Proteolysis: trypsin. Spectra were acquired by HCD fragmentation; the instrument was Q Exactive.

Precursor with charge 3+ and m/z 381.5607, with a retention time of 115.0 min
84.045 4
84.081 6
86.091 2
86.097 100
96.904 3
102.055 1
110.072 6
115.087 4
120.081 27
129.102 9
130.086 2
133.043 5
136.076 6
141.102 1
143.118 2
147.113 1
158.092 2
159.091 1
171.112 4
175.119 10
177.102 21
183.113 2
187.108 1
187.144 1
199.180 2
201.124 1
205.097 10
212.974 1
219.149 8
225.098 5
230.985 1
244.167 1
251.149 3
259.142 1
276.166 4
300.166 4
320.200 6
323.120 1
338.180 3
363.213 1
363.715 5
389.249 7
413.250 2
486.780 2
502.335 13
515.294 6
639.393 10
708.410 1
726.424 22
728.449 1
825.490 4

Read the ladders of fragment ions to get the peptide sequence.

Since the precursor at m/z 381.5607 has charge 3+, its neutral mass is 1141.660 Da.

y series, read from the C-terminus, beginning at water plus a proton (19.018):
y1 175.119: +156.101 = R
y2 276.166: +101.047 = T
y3 389.249: +113.083 = L/I
y4 502.335: +113.086 = L/I
y5 639.393: +137.058 = H
y6 726.424: +87.031 = S
y7 825.490: +99.066 = V
Step from the final y ion to the whole peptide (MH+): 317.18 = an unresolved gap

Combined: {317.18}VSHLLTR. These steps give only the mass of each gap. Read L as L or I.

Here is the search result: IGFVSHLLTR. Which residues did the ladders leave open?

317.18: IGF, 317.174 by calculation
Whole peptide: calculated 1141.661 Da, measured 1141.660.

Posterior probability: 99%
Ion assignments:
86.097,imm. L/I
110.072,imm. H
120.081,imm. F
143.118,a2
158.092,y1-NH3
171.112,b2
175.119,y1
177.102,internal GF-CO
187.108,internal VS
205.097,internal GF
225.098,internal SH
251.149,internal HL
259.142,y2-NH3
276.166,y2
320.200,y5++
338.180,internal SHL
363.715,y6++
389.249,y3
413.250,y7++
486.780,y8++
502.335,y4
515.294,y9++
639.393,y5
708.410,y6-H2O
726.424,y6
825.490,y7